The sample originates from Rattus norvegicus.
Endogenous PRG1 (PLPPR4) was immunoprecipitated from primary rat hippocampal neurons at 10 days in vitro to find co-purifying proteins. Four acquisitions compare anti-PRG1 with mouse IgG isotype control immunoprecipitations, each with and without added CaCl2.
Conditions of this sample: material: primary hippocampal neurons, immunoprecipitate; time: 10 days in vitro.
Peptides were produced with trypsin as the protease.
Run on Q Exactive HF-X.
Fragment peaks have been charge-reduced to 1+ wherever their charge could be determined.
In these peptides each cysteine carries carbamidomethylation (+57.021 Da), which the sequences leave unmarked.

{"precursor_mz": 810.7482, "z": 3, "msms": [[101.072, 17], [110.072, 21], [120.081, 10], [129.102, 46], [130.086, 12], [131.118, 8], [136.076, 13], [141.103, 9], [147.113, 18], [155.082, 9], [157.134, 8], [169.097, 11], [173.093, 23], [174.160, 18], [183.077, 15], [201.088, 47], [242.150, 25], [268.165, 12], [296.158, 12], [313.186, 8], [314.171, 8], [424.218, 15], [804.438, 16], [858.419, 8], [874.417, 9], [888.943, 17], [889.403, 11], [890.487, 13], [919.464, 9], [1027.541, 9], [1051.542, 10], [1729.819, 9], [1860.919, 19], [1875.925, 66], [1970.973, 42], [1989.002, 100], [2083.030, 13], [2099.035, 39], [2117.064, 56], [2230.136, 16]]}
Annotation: 147.11 = y1 | 804.44 = y6 | 919.46 = y7 | 888.94 = y14++ | 1875.93 = y15 | 1989.00 = y16 | 2117.06 = y17 | 2230.14 = y18 | 201.09 = b2 | 314.17 = b3 | 129.10 = y1-H2O | 130.09 = y1-NH3 | 1970.97 = y16-H2O | 2099.04 = y17-H2O | 183.08 = b2-H2O | 296.16 = b3-H2O | 424.22 = b4-H2O | 173.09 = a2 | 242.15 = IQ internal | 313.19 = AIQ internal | 101.07 = Q immonium
Proposed sequence: EAIQLVNTREEVEDLCRLDK
How sure: fairly confident
PTMs: only the fixed ones
Error: +0.3 ppm
Explained intensity: 73%
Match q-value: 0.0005
Organism: Rattus norvegicus
Stretches of unproven order: E1-A2, N7-E13, L15-D19